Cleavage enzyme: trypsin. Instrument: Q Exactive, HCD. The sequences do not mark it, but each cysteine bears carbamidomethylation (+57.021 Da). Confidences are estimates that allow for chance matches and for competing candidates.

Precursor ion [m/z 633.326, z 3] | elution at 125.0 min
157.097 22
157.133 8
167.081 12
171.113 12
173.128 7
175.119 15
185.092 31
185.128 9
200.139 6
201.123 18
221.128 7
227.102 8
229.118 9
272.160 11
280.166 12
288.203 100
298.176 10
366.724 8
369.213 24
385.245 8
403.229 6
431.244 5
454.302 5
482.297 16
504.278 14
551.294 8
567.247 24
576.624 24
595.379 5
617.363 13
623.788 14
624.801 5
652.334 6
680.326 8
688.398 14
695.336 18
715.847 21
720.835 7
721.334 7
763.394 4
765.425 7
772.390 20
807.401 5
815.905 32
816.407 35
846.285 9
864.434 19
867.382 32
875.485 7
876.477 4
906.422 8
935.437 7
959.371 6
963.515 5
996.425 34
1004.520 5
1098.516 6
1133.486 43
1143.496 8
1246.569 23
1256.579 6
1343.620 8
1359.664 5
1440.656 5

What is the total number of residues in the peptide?
The peptide is 17 residues long.

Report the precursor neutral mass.
Subtract 1.00728 from the m/z and multiply the result by 3: 1896.956 Da.

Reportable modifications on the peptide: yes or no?
Negative.

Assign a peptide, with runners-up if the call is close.
GIPSIAIIHEGDYEDIR
Confidence: 99%
Other possibilities: -

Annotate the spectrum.
288.203 y2 | 1133.486 y9 | 816.407 y14^2 iso1 | 996.425 y8 | 815.905 y14^2 | 867.382 y7 | 185.092 internal-PS | 567.247 y9^2 | 576.624 y15^3 | 369.213 internal-PSIA | 1246.569 y10 | 157.097 internal-PS-CO | 715.847 y12^2 | 772.390 y13^2 | 864.434 y15^2 | 695.336 y5 | 201.123 internal-SI | 482.297 internal-PSIAI | 175.119 y1 | 623.788 y10^2 | 171.113 b2 | 280.166 internal-IPS-H2O | 167.081 internal-PS-H2O | 272.160 internal-SIA | 298.176 internal-IPS | 185.128 internal-IA | 229.118 internal-DI | 680.326 y11^2 | 157.133 internal-IA-CO | 385.245 internal-SIAI | 173.128 internal-SI-CO | 403.229 y3 | 1359.664 y11 | 595.379 internal-PSIAII